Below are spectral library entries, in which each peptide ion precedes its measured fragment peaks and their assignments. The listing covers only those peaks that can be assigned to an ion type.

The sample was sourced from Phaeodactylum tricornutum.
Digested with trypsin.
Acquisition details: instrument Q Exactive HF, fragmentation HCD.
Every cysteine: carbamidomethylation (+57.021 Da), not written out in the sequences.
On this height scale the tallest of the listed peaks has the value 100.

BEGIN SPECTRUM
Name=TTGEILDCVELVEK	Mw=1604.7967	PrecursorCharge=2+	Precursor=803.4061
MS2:
129.1022 <100> = y1-H2O
130.0858 <90> = y1-NH3
147.1128 <79> = y1
185.0919 <29> = b2-H2O
203.1028 <23> = b2
242.1127 <21> = b3-H2O
258.1449 <26> = y2-H2O
270.1077 <14> = int TGE-H2O
288.1187 <19> = int TGE
389.1624 <22> = b4
488.3070 <15> = y4
504.1749 <26> = int DCVE
617.3541 <17> = y5
876.4421 <16> = y7
991.4823 <22> = y8
1104.5582 <24> = y9
END SPECTRUM
Reliability: 0.99

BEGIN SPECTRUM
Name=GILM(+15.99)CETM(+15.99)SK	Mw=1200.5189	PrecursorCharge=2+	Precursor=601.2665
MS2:
129.1022 <46> = y1-H2O
130.0865 <27> = y1-NH3
143.1177 <100> = a2
147.1126 <42> = y1
171.1126 <41> = b2
216.1345 <5> = y2-H2O
234.1454 <23> = y2
284.1968 <20> = b3
317.1808 <8> = y3-CH4SO
381.1794 <16> = y3
418.2309 <12> = y4-CH4SO
427.6696 <8> = y7-CH4SO^2+
459.6653 <5> = y7^2+
482.2283 <23> = y4
611.2676 <13> = y5
707.2996 <47> = y6-CH4SO
771.3027 <47> = y6
854.3323 <30> = y7-CH4SO
918.3326 <7> = y7
967.4170 <15> = y8-CH4SO
END SPECTRUM
Reliability: 0.99